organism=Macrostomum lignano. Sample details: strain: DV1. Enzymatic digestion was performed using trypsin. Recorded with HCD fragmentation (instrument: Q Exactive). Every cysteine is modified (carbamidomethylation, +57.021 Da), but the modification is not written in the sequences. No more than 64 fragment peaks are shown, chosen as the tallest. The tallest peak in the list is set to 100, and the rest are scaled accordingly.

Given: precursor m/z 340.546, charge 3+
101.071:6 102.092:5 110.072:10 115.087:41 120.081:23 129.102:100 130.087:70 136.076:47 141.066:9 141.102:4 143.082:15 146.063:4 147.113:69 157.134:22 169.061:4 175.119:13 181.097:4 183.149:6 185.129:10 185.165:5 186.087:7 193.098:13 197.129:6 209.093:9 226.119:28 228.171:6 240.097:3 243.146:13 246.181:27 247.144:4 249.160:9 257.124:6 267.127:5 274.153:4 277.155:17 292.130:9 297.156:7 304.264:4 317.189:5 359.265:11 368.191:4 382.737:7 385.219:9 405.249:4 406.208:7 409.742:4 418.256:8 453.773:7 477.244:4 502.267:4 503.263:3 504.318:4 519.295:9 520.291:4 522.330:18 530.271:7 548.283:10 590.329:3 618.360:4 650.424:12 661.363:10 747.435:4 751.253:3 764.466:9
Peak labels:
| m/z | ion |
|---|---|
| 147.113 | y1+ |
| 246.181 | y2+ |
| 359.265 | y3+ |
| 522.330 | y4+ |
| 650.424 | y5+ |
| 764.466 | y6+ |
| 382.737 | y6++ |
| 418.256 | y7++ |
| 453.773 | y8++ |
| 185.129 | b2+ |
| 661.363 | b6+ |
| 129.102 | y1-H2O+ |
| 130.087 | y1-NH3+ |
| 504.318 | y4-H2O+ |
| 747.435 | y6-NH3+ |
| 409.742 | y7-NH3++ |
| 157.134 | a2+ |
| 228.171 | a3+ |
| 115.087 | internal-AA-CO |
| 143.082 | internal-AA |
| 186.087 | internal-AN |
| 243.146 | internal-NK |
| 249.160 | internal-YL-CO |
| 257.124 | internal-AAN |
| 277.155 | internal-YL |
| 385.219 | internal-AANK |
| 405.249 | internal-KYL |
| 406.208 | internal-NKY |
| 477.244 | internal-ANKY |
| 519.295 | internal-NKYL |
| 136.076 | imm Y |
ID: IAANKYLVK [99%]
Elemental formula: C48H82N12O12
Explained intensity: 72%
Measured neutral mass: 1018.616 Da